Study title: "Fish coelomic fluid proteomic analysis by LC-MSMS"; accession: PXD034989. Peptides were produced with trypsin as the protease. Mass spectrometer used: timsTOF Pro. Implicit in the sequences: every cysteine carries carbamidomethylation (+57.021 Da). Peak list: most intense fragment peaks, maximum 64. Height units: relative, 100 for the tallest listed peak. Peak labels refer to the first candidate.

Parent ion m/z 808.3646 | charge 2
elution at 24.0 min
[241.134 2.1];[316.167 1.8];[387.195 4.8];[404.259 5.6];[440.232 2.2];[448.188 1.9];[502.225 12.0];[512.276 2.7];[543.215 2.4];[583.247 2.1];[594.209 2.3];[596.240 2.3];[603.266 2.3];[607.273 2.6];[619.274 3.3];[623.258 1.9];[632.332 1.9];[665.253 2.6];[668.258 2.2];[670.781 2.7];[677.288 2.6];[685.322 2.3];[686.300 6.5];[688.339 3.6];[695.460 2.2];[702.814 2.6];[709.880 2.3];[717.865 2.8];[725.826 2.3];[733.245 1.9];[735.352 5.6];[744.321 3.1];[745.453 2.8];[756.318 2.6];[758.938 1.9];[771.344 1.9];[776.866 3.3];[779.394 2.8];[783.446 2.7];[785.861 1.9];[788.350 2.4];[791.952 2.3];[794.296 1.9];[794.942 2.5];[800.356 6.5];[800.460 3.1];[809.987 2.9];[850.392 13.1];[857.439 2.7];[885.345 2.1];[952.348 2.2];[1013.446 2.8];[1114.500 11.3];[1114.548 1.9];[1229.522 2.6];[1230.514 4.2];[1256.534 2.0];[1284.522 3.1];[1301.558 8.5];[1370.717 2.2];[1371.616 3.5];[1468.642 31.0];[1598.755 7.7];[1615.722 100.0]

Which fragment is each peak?
316.167 -> b3+ | 387.195 -> b4+ | 404.259 -> y3+ | 502.225 -> b5+ | 603.266 -> b6+ | 677.288 -> y12-H2O++ | 686.300 -> y12++ | 725.826 -> y13-H2O++ | 735.352 -> y6+ | 850.392 -> y7+ | 1013.446 -> y8+ | 1114.500 -> y9+ | 1229.522 -> y10+ | 1371.616 -> y12+ | 1468.642 -> y13+ | 1615.722 -> p+

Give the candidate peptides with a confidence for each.
FPAADTYDSDETRK
Conf.: confident
Could also be: none found

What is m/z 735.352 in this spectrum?
For m/z 735.352, the assignment is y6+: the last 6 residues (SDETRK), charge 1+.